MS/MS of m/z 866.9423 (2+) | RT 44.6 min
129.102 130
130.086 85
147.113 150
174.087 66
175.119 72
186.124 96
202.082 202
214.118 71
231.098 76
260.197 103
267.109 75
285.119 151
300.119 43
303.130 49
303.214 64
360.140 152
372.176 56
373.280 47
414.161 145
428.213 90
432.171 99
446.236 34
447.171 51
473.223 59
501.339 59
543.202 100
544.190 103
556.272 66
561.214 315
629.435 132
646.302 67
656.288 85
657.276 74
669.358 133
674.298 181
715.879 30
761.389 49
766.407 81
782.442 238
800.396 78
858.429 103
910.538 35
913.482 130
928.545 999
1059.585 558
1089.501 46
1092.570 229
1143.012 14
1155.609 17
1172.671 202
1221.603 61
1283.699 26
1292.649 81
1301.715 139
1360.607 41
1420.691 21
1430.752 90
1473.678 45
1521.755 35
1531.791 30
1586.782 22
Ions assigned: 147.11 y1 +K, 260.20 y2 +I, 373.28 y3 +L, 501.34 y4 +Q, 629.44 y5 +K, 928.55 y8 +PSD, 1059.59 y9 +M, 1172.67 y10 +I, 1301.72 y11 +E, 1430.75 y12 +E, 715.88 y12++, 1531.79 y13 +T, 766.41 y13++, 202.08 b2 +NS, 303.13 b3 +T, 432.17 b4 +E, 561.21 b5 +E, 674.30 b6 +I, 1360.61 b12, 1473.68 b13 +L, 1586.78 b14 +I, 129.10 y1-H2O, 130.09 y1-NH3, 910.54 y8-H2O, 1283.70 y11-H2O, 285.12 b3-H2O, 414.16 b4-H2O, 543.20 b5-H2O, 544.19 b5-NH3, 656.29 b6-H2O, 657.28 b6-NH3, 174.09 a2, 646.30 a6, 858.43 prec-NH3++, 231.10 internal-TE, 300.12 internal-PSD, 360.14 internal-TEE, 372.18 internal-EEI, 428.21 internal-PSDK, 447.17 internal-STEE, 473.22 internal-TEEI, 556.27 internal-PSDKQ, 669.36 internal-PSDKQL
First choice: NSTEEIMPSDKQLIK [confident, 99%]
Calculated monoisotopic mass: 1731.8713 Da
Bond coverage: 11 of 14
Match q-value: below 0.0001
Protein: PHD finger protein 14 (Phf14, Q9D4H9)
Position in protein: 83-97
Organism: Mus musculus

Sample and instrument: The biological material was derived from Mus musculus. The sample: material: nuclear extract; extract: GFP-trap immunoprecipitate. Digestion protease: trypsin. Mass spectrometer Q Exactive HF-X, fragmentation HCD.